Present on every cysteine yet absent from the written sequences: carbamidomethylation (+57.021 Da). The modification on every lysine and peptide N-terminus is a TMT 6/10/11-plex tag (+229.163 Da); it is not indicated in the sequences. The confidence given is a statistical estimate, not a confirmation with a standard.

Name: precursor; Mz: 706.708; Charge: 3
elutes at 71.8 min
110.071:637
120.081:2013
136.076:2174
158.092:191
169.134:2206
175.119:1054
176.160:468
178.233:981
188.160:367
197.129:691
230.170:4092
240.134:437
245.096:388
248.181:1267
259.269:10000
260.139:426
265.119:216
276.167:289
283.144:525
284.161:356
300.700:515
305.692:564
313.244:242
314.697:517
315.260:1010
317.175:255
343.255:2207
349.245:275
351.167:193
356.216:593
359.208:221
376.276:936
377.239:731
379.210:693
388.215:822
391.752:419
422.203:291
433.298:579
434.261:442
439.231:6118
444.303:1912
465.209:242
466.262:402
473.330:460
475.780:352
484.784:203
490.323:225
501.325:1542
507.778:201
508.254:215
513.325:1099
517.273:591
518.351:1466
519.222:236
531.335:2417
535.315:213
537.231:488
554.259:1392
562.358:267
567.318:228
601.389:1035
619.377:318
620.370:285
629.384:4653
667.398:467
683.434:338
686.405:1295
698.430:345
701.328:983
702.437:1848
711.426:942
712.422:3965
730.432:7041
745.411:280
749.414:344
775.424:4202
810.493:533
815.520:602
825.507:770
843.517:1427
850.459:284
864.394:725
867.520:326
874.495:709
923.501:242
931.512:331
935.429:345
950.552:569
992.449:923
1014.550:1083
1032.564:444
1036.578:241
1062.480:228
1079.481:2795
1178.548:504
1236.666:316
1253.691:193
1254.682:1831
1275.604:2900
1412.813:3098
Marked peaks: y1+ +R (175.12) | y2+ +T (276.17) | y3+ +Y (439.23) | y4+ +N(deam) (554.26) | y5+ +F (701.33) | y5++ (351.17) | y6+ +Y (864.39) | y7+ +A (935.43) | y8+ +G (992.45) | y9+ +S (1079.48) | y10+ +V (1178.55) | y11+ +P (1275.60) | b1+ +I (343.26) | b2+ +T (444.30) | b3+ +G (501.33) | b4+ +Q (629.38) | b5+ +T (730.43) | b6+ +I (843.52) | y1-NH3+ (158.09) | y3-NH3+ (422.20) | y4-NH3+ (537.23) | b5-H2O+ (712.42) | b6-H2O+ (825.51) | a1+ (315.26) | a3+ (473.33) | a4+ (601.39) | a5+ (702.44) | a6+ (815.52) | internal-PV-CO (169.13) | internal-PV (197.13) | internal-YT (265.12) | internal-PVS (284.16) | F immonium (120.08) | Y immonium (136.08) | intact tag (230.17)
Proposed sequence: ITGQTIPVSGAYFN(deam)YTR
Probability correct: 99%
Modifications: deamidation on N14
Chemical formula: C94[13C]4H149N22[15N]O29
Calculated mass: 2117.0996 Da
Protein: Putative aldehyde dehydrogenase DhaS (dhaS, O34660)
Organism: Bacillus subtilis
Measured neutral mass: 2117.102 Da
Residues whose order the peaks leave open: none

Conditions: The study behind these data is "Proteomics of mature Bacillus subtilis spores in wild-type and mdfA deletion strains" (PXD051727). Sample species: Bacillus subtilis PY79. Recorded for this sample: strain: PY79; material: mature spores; extract: high pH reversed-phase peptide fraction; fraction: 5. Peptides were produced with trypsin as the protease. The instrument was Orbitrap Fusion.